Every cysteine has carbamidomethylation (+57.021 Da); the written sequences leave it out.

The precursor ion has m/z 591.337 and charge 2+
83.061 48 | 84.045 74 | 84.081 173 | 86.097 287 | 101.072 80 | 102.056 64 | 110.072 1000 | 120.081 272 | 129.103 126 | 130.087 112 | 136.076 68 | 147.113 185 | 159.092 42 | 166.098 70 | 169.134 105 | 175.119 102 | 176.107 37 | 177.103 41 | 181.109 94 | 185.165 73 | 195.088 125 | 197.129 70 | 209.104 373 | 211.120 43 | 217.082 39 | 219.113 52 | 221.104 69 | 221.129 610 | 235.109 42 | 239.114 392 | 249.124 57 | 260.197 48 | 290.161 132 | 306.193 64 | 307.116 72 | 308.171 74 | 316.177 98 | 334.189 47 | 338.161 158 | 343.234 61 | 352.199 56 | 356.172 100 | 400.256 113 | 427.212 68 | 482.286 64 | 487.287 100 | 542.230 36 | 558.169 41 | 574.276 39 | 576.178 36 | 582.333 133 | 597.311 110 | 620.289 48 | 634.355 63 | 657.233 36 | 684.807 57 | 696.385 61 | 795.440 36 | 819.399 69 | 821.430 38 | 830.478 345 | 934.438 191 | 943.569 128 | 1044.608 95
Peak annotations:
147.11 → y1
343.23 → y3
400.26 → y4
487.29 → y5
634.36 → y6
830.48 → y8
943.57 → y9
1044.61 → y10
239.11 → b2
352.20 → b3
129.10 → y1-H2O
130.09 → y1-NH3
221.10 → b2-H2O
334.19 → b3-H2O
821.43 → b8-H2O
211.12 → a2
582.33 → parent-H2O++
169.13 → internal-PV-CO
197.13 → internal-PV
235.11 → internal-FS
84.08 → imm K-NH3
86.10 → imm L/I
110.07 → imm H
120.08 → imm F
Likeliest peptide: HTIPVFSGPVK (confidence 0.99)
Chemical formula: C56H88N14O14
Theoretical neutral mass: 1180.6604 Da
Bond coverage: 8 of 10
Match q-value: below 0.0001
Neutral mass: 1180.659 Da
Order not fixed by the main ion series: P4-V5, P9-V10

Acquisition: The enzyme used for digestion was trypsin. Method used for fragmentation: HCD.